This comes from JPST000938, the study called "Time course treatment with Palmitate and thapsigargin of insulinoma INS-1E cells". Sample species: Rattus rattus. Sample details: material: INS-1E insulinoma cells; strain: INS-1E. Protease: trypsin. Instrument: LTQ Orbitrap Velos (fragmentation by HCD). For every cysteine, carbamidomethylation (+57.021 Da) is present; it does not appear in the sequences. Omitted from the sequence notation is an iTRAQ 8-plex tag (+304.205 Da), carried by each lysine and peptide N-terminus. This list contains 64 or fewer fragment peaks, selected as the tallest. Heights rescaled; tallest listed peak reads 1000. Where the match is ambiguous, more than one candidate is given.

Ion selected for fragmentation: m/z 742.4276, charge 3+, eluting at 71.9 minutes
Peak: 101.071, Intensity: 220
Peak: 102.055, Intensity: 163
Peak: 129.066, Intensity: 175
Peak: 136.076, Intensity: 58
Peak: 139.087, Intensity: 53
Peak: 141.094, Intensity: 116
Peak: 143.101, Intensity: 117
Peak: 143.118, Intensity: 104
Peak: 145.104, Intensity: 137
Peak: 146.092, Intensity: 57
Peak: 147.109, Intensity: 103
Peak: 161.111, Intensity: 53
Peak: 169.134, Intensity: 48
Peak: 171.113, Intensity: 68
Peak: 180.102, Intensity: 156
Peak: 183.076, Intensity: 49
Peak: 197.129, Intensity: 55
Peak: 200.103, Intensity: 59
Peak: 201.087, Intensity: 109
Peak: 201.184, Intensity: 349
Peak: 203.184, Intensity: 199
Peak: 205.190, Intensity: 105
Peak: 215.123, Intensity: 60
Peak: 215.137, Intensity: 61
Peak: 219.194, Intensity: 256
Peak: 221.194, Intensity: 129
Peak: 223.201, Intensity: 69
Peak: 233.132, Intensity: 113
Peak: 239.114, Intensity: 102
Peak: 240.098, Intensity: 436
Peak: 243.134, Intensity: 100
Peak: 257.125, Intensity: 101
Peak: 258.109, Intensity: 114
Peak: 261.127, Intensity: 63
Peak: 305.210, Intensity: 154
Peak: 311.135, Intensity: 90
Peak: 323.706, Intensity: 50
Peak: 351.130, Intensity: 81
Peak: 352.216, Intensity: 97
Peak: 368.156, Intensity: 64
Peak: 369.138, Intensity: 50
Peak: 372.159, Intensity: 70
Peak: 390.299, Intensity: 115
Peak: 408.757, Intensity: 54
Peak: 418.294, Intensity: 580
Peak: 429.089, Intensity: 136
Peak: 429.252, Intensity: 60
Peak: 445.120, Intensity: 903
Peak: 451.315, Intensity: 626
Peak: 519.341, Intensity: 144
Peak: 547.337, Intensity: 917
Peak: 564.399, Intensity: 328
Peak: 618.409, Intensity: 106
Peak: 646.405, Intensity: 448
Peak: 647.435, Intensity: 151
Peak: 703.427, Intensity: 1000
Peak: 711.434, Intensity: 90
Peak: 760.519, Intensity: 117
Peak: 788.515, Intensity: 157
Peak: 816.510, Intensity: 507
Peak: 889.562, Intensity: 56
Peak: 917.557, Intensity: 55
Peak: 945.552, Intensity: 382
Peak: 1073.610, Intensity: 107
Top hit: LEVGLEQQAELM[+15.9949]LK (0.99)
Mods: oxidation on M12 | Elemental formula: C84[13C]14H169N23[15N]2O30S | Bonds covered: 10 of 13 | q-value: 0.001 | Source protein: Dual E2 ubiquitin-conjugating enzyme/E3 ubiquitin-protein ligase BIRC6 (Birc6, A0A0G2JZ53) | Location: 2661-2674 | Residues the ladder does not order: Q8-L11
Fragment assignments: 101.071 [immonium Q], 102.055 [immonium E], 143.118 [internal GL-CO], 171.113 [internal GL], 183.076 [internal AE-H2O], 200.103 [internal QA], 201.087 [internal AE], 215.137 [internal LE-CO], 233.132 [internal LM[+15.9949]-CO], 240.098 [internal EQ-H2O], 243.134 [internal LE], 257.125 [internal QQ], 258.109 [internal EQ], 261.127 [internal LM[+15.9949]], 305.210 [whole tag], 390.299 [a1], 418.294 [b1], 451.315 [y1], 519.341 [a2], 547.337 [b2], 564.399 [y2], 618.409 [a3], 646.405 [b3], 647.435 [y3-CH4SO], 703.427 [b4], 711.434 [y3], 760.519 [y4-CH4SO], 788.515 [a5], 816.510 [b5], 889.562 [y5-CH4SO], 917.557 [a6], 945.552 [b6], 1073.610 [b7]